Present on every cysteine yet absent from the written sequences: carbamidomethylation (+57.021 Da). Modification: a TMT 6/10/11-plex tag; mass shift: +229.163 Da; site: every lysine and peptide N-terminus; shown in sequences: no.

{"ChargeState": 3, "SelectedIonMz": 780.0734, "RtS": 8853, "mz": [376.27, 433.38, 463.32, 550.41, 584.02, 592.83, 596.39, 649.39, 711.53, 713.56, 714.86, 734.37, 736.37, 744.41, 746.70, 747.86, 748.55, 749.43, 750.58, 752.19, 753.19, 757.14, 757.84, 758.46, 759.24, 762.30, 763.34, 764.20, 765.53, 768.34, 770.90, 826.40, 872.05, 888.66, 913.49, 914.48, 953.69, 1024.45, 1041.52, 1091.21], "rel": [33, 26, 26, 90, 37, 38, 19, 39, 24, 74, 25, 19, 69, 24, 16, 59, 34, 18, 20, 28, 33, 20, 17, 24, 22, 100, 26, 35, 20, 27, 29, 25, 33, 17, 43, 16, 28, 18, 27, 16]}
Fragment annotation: 376.27 (y1 +K), 433.38 (y2 +G), 596.39 (y3 +Y), 711.53 (y4 +D), 826.40 (y5 +D), 913.49 (y6 +S), 1041.52 (y7 +Q), 592.83 (b8 2+), 649.39 (b9 2+ +I), 713.56 (b10 2+ +Q), 757.14 (b11 2+ +S), 872.05 (b13 2+ +DD), 953.69 (b14 2+ +Y), 1024.45 (y7-NH3), 584.02 (b8-H2O 2+), 914.48 (y6 isotope)
Ranking:
* W(kyn)LHGLESQIQSDDYGK | 0.80
* none of these | 0.20
Observed mass: 2337.198 Da

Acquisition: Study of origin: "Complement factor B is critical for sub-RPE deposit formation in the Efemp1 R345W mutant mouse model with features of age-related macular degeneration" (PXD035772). Material from Mus musculus was analysed. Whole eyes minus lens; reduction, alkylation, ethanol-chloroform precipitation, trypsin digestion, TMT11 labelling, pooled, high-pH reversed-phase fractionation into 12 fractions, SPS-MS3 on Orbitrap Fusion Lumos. Enzymatic digestion was performed using trypsin. Mass spectrometer Orbitrap Fusion Lumos, fragmentation CID. Low-resolution MS/MS; allow 0.5 m/z on fragment masses.